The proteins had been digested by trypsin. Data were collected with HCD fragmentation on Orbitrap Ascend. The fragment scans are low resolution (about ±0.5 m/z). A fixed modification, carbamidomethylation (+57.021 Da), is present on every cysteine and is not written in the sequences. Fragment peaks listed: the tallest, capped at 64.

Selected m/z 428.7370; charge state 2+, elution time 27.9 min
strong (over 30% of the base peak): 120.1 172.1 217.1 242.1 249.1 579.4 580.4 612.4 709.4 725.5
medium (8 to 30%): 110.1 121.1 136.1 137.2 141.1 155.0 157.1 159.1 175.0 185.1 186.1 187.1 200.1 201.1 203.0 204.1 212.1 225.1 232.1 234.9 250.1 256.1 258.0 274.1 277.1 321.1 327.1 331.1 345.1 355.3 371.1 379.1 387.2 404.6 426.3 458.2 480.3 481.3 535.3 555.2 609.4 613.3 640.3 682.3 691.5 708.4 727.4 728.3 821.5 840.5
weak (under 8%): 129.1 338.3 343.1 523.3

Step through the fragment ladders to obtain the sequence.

Precursor m/z = 428.7370, charge = 2+, neutral mass = 855.459 Da.

From a start of water plus a proton (19.018), the y ions read from the C-terminal end:
y? 155.0: +136.0 = an unresolved gap
y? 242.1: +87.1 = S
y? 355.3: +113.2 = L/I
y? 426.3: +71.0 = A
y? 555.2: +128.9 = E
y? 612.4: +57.2 = G
y? 725.5: +113.1 = L/I
Delta mass, final y ion to intact peptide (MH+): 131.0 = M

Together the steps give MLGEALS<gap 136.0>, with each open stretch written as its mass. Each L may be isoleucine.

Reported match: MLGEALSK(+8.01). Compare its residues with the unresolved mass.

Gap 136.0 -> K(+8.01) (136.109)
The peptide's calculated mass is 855.462 Da.

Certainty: 0.99
Assignments:
y1: 155.0
a2: 217.1
y2-NH3: 225.1
y2: 242.1
a3: 274.1
y3-NH3: 338.3
y3: 355.3
y4: 426.3
y5: 555.2
y6: 612.4
y6 isotope: 613.3
y7-NH3: 708.4
y7: 725.5